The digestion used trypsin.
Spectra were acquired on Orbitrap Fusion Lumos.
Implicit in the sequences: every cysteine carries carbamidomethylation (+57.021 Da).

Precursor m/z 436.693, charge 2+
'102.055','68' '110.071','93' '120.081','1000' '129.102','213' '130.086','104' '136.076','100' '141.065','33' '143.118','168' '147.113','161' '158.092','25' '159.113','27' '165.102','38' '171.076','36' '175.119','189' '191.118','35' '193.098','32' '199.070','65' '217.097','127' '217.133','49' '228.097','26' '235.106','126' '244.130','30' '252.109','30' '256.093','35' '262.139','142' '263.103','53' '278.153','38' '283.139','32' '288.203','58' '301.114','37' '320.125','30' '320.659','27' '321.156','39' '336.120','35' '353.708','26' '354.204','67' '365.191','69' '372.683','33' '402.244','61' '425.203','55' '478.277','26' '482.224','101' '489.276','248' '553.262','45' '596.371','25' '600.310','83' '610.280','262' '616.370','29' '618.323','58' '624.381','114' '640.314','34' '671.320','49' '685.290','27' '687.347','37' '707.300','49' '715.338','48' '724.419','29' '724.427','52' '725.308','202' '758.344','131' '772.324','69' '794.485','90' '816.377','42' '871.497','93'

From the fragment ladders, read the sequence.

The precursor has m/z 436.693 and charge 2+, which gives a neutral mass of 871.371 Da.

Beginning at water plus a proton (19.018), read the y ions from the C-terminus:
y1 147.113: +128.095 = K
y2 262.139: +115.026 = D
y3 425.203: +163.064 = Y
y4 482.224: +57.021 = G
y5 553.262: +71.038 = A
y6 610.280: +57.018 = G
y7 725.308: +115.028 = D
MH+ minus the last y ion: 147.07 = F

Here is the b series, read from the N-terminus and starting from a proton (1.007):
b2 263.103: +262.096 = a gap (could be D + F, or M + M, in either order)
b3 320.125: +57.022 = G

The matched sequence, FDGAGYDK, has a theoretical mass of 871.371 Da.

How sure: confident
Peak labels: 120.081 immonium F, 129.102 y1-H2O, 130.086 y1-NH3, 136.076 immonium Y, 147.113 y1, 235.106 a2, 244.130 y2-H2O, 262.139 y2, 263.103 b2, 301.114 int. DGAG, 320.125 b3, 336.120 int. GYD, 425.203 y3, 482.224 y4, 553.262 y5, 610.280 y6, 707.300 y7-H2O, 725.308 y7